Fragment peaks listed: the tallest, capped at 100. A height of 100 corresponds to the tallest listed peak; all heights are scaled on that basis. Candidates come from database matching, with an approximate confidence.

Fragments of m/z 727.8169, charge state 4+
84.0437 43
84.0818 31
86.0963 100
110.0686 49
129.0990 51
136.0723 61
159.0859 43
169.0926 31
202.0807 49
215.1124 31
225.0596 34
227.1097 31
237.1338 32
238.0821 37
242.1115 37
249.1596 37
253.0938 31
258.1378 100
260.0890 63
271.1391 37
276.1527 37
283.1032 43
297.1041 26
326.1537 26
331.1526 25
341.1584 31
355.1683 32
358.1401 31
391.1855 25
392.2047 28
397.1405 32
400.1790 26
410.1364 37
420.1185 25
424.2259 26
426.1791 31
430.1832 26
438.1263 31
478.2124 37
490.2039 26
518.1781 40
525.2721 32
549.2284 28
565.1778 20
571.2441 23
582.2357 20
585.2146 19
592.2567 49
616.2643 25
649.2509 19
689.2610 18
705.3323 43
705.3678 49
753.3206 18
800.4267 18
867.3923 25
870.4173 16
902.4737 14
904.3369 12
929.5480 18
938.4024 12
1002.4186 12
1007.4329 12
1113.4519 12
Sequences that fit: {"DGQGNVLSGDAWVHNSENC[Carbamidomethyl]YINSDEK": "probable"}
Mods: carbamidomethylation on C19
Molecular formula: C120H178N36O47S
Error: +0.7 ppm
Matched intensity: 29%
Cleavages seen: 7 of 25
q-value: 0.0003
Order not fixed by the main ion series: D1-G4, N5-V6, L7-Y20, E25-K26
Explained peaks: 276.1527 y2, 391.1855 y3, 478.2124 y4, 592.2567 y5, 705.3323 y6, 358.1401 b4, 571.2441 b6, 283.1032 b3-H2O, 260.0890 SGD internal, 271.1391 GNV internal, 84.0437 E-H2O immonium, 84.0818 K-NH3 immonium, 86.0963 L/I immonium, 110.0686 H immonium

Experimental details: Biological source: Klebsiella pneumoniae. The proteins had been digested by trypsin. What were the spectra measured on? TripleTOF 5600.